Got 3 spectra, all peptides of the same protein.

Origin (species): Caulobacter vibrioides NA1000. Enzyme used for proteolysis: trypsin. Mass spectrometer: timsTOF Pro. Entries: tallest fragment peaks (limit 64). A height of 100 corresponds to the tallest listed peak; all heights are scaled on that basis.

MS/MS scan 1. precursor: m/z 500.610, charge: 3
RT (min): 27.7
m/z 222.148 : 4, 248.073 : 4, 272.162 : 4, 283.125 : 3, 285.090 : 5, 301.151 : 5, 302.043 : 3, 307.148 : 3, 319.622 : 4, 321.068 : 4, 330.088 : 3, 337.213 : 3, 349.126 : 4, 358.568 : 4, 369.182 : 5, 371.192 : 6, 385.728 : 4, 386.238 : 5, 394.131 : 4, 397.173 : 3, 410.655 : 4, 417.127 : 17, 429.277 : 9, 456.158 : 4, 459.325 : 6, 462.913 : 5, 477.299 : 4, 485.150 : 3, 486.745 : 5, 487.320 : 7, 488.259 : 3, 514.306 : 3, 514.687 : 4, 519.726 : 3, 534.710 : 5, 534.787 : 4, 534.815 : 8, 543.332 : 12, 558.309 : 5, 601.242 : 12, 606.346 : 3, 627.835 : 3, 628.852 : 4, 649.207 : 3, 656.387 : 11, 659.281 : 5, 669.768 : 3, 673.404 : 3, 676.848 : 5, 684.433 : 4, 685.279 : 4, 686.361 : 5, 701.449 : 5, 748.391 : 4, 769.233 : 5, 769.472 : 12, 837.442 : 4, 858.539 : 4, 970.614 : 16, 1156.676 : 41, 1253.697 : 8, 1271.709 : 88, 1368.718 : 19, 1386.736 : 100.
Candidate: LDDADLAIVDKRR (confidence 0.99)
Peak annotations: {"673.404": "y5", "337.213": "y5^2", "429.277": "y7^2", "970.614": "y8", "543.332": "y9^2", "1156.676": "y10", "1271.709": "y11", "1386.736": "y12", "656.387": "y5-17", "769.472": "y6-17", "477.299": "y8-17^2", "534.815": "y9-17^2", "1253.697": "y11-18", "627.835": "y11-17^2", "1368.718": "y12-18", "397.173": "b4-18", "371.192": "int(ADLA)", "417.127": "int(DDAD)"}

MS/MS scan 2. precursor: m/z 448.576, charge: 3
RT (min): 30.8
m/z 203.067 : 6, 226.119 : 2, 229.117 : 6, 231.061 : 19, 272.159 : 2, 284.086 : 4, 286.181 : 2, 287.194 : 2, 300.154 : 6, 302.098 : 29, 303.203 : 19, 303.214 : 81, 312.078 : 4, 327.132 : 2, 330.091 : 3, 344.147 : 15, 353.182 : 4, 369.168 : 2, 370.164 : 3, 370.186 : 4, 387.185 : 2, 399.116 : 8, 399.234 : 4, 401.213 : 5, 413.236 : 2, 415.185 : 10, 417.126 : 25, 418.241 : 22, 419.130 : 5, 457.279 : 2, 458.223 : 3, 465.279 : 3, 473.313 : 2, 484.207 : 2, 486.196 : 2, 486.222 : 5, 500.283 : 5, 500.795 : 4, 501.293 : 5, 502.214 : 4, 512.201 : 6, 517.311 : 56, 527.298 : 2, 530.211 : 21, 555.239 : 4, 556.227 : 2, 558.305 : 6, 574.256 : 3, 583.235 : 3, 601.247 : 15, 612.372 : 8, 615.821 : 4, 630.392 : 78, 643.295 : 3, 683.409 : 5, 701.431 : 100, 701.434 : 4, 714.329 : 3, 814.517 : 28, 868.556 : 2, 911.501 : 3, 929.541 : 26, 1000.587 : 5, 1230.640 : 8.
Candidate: LDDADLAIVDKR (confidence 0.99)
Peak annotations: {"303.214": "y2", "418.241": "y3", "517.311": "y4", "630.392": "y5", "701.431": "y6", "814.517": "y7", "929.541": "y8", "465.279": "y8^2", "1000.587": "y9", "500.795": "y9^2", "558.305": "y10^2", "1230.640": "y11", "615.821": "y11^2", "229.117": "b2", "344.147": "b3", "415.185": "b4", "530.211": "b5", "643.295": "b6", "714.329": "b7", "401.213": "y3-17", "500.283": "y4-17", "612.372": "y5-18", "683.409": "y6-18", "512.201": "b5-18", "387.185": "a4", "502.214": "a5", "203.067": "int(DD-28)", "231.061": "int(DD)", "300.154": "int(ADL)", "302.098": "int(DDA)", "417.126": "int(DDAD)"}

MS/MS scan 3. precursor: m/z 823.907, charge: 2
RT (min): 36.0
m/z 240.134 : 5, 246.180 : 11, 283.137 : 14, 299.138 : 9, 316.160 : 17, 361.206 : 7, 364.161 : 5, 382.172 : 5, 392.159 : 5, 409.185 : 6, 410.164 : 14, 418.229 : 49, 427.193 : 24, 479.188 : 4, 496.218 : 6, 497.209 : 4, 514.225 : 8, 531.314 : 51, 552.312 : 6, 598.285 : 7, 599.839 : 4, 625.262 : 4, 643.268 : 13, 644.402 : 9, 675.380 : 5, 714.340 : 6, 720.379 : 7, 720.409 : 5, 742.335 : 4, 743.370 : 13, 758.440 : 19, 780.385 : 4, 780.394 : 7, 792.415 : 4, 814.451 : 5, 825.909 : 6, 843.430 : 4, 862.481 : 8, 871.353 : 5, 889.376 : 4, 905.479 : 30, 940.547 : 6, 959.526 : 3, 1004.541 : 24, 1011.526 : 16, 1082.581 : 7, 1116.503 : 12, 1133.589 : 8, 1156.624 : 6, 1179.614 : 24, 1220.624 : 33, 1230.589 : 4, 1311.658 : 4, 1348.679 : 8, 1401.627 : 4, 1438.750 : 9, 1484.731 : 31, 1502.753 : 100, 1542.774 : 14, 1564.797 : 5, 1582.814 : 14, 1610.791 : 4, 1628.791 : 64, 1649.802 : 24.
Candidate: SGPGQSEVM[Oxidation]NIIGDVK (confidence 0.99)
Peak annotations: {"246.180": "y2", "361.206": "y3", "418.229": "y4", "531.314": "y5", "644.402": "y6", "758.440": "y7", "905.479": "y8", "1004.541": "y9", "1133.589": "y10", "1220.624": "y11", "1348.679": "y12", "1502.753": "y14", "780.394": "y15^2", "299.138": "b4", "427.193": "b5", "514.225": "b6", "643.268": "b7", "742.335": "b8", "889.376": "b9", "1116.503": "b11", "1401.627": "b14", "940.547": "y9-64", "1156.624": "y11-64", "1438.750": "y14-64", "1484.731": "y14-18", "743.370": "y14-17^2", "1542.774": "y15-17", "409.185": "b5-18", "410.164": "b5-17", "496.218": "b6-18", "497.209": "b6-17", "625.262": "b7-18", "871.353": "b9-18", "714.340": "a8", "598.285": "int(PGQSEV)"}

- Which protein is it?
  Ribose-phosphate pyrophosphokinase (prs, B8GZV1).

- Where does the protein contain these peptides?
  LDDADLAIVDKR (182-193), LDDADLAIVDKRR (182-194), SGPGQSEVMNIIGDVK (195-210).

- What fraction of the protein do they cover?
  9% of the sequence (29 out of 312 residues).